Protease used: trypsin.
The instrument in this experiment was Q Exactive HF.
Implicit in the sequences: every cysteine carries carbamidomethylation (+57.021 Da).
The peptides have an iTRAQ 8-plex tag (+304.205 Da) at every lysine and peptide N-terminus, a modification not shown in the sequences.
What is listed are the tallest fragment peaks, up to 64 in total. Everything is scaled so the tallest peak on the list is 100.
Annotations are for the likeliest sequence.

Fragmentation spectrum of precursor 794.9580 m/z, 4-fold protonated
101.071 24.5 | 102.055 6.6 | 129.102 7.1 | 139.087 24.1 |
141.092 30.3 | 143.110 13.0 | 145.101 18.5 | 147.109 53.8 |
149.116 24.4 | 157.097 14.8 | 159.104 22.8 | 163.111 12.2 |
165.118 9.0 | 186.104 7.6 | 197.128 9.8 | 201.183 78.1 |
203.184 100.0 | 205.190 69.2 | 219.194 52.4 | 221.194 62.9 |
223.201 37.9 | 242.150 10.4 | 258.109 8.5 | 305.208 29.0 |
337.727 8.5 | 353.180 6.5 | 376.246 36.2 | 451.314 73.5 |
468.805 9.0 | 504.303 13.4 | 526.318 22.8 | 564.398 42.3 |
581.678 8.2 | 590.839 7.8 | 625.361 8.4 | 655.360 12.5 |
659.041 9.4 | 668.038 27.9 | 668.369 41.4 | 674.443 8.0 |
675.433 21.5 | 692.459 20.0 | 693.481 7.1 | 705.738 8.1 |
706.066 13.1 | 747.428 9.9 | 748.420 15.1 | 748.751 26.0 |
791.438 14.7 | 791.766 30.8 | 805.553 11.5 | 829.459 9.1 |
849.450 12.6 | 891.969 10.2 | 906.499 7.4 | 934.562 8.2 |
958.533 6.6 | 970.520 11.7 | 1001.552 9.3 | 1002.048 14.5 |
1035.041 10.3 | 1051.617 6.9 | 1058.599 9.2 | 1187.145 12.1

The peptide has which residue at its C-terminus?
K = lysine.

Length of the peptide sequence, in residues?
It has 16 residues.

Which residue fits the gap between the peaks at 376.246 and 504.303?
The gap is 128.057, which matches glutamine (Q), residue mass 128.059.

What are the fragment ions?
451.314 y1
564.398 y2
692.459 y3
805.553 y4
934.562 y10(2+)
376.246 b1
504.303 b2
468.805 b3(2+)
1051.617 b4
526.318 b4(2+)
590.839 b5(2+)
655.360 b6(2+)
1001.552 b9(2+)
668.038 b9(3+)
705.738 b10(3+)
748.420 b11(3+)
791.438 b12(3+)
674.443 y3-18
675.433 y3-17
101.071 imm. Q
102.055 imm. E
668.369 b9(3+) M+1
706.066 b10(3+) M+1
748.751 b11(3+) M+1
791.766 b12(3+) M+1
1002.048 b9(2+) M+1

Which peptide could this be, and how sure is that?
AQKDEEKMEIQEIQLK
How sure: confident, 99%

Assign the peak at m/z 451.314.
The annotation at m/z 451.314 is y1, which stands for the last residue (K), charge 1+.

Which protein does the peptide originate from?
Tropomyosin 1 (TPM1, A0A452FD11), residues 134 to 149 (not unique: other genes encoding it, 3).

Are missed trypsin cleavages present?
It contains 2, located after K3 and K7.

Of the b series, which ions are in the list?
b1, b2, b3, b4, b5, b6, b9, b10, b11 and b12.